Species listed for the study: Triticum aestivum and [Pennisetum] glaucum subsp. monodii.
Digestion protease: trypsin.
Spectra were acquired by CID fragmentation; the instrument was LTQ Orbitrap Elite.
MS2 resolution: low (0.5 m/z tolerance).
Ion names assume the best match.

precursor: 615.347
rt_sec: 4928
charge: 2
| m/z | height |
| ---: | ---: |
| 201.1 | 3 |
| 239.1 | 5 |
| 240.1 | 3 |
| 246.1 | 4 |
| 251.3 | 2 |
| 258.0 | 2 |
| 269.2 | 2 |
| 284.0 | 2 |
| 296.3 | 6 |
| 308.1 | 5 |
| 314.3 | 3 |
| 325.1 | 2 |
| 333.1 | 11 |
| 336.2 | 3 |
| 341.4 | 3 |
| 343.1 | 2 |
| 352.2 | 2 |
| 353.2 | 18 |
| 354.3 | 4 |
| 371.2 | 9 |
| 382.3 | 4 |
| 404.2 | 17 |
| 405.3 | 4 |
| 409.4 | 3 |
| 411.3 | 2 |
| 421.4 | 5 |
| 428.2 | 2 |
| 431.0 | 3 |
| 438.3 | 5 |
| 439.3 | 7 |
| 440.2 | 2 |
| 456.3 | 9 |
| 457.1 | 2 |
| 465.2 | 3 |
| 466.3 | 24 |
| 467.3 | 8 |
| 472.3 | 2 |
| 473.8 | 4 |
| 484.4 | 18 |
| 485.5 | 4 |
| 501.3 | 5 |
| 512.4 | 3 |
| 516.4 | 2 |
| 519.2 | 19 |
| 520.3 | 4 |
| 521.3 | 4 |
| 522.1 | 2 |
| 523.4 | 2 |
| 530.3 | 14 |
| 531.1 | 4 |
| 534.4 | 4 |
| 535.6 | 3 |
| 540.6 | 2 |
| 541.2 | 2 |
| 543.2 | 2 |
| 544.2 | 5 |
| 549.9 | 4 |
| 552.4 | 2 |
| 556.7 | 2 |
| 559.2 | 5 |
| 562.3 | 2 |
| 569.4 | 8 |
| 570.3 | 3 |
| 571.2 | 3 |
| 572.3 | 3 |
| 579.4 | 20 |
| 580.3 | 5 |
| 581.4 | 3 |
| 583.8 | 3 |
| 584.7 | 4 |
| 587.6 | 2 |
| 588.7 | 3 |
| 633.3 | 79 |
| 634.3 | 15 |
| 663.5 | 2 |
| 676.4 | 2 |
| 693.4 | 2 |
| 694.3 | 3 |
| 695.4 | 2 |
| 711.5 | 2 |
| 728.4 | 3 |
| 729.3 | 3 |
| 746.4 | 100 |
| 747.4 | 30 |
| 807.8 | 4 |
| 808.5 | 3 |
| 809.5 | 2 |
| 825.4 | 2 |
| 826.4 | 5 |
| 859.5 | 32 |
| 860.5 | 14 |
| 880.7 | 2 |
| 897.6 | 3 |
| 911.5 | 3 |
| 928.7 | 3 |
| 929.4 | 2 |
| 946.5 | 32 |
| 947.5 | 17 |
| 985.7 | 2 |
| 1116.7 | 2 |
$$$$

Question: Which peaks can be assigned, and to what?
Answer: 246.1 = y2, 333.1 = y3, 353.2 = b4-H2O, 354.3 = b4-H2O 13C, 371.2 = b4, 404.2 = y4, 405.3 = y4 13C, 456.3 = a5, 466.3 = b5-H2O, 484.4 = b5, 485.5 = b5 13C, 501.3 = y5-H2O, 519.2 = y5, 520.3 = y5 13C, 530.3 = y10++, 569.4 = a6, 579.4 = b6-H2O, 580.3 = b6-H2O 13C, 633.3 = y6, 634.3 = y6 13C, 693.4 = b7-H2O, 694.3 = b7-NH3, 711.5 = b7, 728.4 = y7-H2O, 746.4 = y7, 747.4 = y7 13C, 808.5 = b8-H2O, 809.5 = b8-H2O 13C, 826.4 = b8, 859.5 = y8, 860.5 = y8 13C, 897.6 = b9, 946.5 = y9, 947.5 = y9 13C

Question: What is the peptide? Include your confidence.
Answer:
- LGLSLLNDASAR - 99%

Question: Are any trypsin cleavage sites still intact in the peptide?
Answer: None present.

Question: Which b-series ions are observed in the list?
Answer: b4, b5, b7, b8 and b9.

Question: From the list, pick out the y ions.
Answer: y2, y3, y4, y5, y6, y7, y8, y9 and y10.